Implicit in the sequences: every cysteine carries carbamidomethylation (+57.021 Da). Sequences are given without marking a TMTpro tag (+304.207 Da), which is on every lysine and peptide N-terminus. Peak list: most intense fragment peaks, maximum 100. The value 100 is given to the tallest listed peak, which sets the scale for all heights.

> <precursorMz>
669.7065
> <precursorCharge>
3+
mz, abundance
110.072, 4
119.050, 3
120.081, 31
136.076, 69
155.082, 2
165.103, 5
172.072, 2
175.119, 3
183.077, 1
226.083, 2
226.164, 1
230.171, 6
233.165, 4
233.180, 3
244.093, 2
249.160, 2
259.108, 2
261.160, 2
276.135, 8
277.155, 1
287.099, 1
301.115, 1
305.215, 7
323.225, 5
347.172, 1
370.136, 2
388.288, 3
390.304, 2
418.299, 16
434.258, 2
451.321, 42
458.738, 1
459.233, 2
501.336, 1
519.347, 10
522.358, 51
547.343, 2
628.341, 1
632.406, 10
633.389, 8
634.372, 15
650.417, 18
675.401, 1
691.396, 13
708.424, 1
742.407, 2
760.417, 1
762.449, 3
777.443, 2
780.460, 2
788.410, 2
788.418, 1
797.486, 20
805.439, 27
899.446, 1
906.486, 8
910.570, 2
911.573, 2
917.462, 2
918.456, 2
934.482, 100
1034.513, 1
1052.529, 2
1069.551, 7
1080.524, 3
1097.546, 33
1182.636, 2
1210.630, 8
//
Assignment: LTDGNEYLFQAK, probability 99%
Modifications: only the fixed ones
Calculated mass: 2006.0970 Da
Precursor error: +0.3 ppm
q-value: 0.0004
Protein: Spectrin beta chain, non-erythrocytic 1-like (LOC103061397, A0A9F2R9Q0)
Location: 139-150
Species: Python bivittatus
Precursor neutral mass: 2006.098 Da
Order not fixed by the main ion series: none
Fragment matches: 120.08 (F immonium); 136.08 (Y immonium); 172.07 (internal GN); 226.08 (internal NE-H2O); 226.16 (y1²⁺); 233.17 (internal LF-CO); 244.09 (internal NE); 249.16 (internal YL-CO); 261.16 (internal LF); 276.14 (internal FQ); 277.16 (internal YL); 287.10 (internal DGN); 301.12 (internal GNE); 305.22 (whole tag); 347.17 (internal FQA); 390.30 (a1); 418.30 (b1); 451.32 (y1); 501.34 (b2-H2O); 519.35 (b2); 522.36 (y2); 632.41 (y3-H2O); 633.39 (y3-NH3); 634.37 (b3); 650.42 (y3); 691.40 (b4); 777.44 (a5); 780.46 (y4-NH3); 788.41 (b5-NH3); 797.49 (y4); 805.44 (b5); 906.49 (a6); 910.57 (y5); 917.46 (b6-NH3); 934.48 (b6); 1069.55 (a7); 1080.52 (b7-NH3); 1097.55 (b7); 1182.64 (a8); 1210.63 (b8)

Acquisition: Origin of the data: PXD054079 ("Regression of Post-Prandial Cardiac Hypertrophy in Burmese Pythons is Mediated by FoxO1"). Organism of origin: Python bivittatus. Experimental condition: material: heart ventricle tissue; mixed: pooled feeding timepoints (TMT multiplex). Enzyme: trypsin. The data come from Q Exactive HF-X. Fragment peaks have been charge-reduced to 1+ wherever their charge could be determined.